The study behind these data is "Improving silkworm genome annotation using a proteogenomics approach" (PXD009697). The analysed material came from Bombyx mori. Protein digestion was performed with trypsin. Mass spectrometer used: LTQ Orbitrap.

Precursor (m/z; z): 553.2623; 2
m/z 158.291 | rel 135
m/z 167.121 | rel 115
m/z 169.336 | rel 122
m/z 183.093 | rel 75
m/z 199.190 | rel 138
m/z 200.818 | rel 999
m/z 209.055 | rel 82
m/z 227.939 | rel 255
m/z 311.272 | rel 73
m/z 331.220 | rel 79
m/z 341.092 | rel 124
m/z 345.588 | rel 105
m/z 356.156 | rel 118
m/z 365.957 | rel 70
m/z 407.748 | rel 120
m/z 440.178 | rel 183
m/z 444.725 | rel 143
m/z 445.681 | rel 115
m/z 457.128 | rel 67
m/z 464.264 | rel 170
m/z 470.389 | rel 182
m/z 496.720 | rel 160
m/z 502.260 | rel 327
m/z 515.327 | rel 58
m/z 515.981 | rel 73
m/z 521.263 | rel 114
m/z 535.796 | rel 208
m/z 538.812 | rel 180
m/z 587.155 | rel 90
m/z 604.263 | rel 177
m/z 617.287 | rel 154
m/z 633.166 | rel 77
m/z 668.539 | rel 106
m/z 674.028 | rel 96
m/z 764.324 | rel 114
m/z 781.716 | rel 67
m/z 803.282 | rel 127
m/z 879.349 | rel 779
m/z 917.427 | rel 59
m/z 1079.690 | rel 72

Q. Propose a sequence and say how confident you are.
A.
1) LLDM[Oxidation]DPTER - very high

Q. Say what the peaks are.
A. 440.178 [y7^2]; 496.720 [y8^2]; 502.260 [y4]; 521.263 [prec-CH4SO^2]; 604.263 [b5]; 617.287 [y5]; 764.324 [y6]; 879.349 [y7]

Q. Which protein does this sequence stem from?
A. Obg-like ATPase 1 (732871, Q1HQC4), residues 269 to 277 (other genes whose proteins hold it: 1).

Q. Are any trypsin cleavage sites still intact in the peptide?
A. Zero.

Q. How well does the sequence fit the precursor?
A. Using the theoretical m/z of 553.2633, one obtains an error of -1.9 ppm.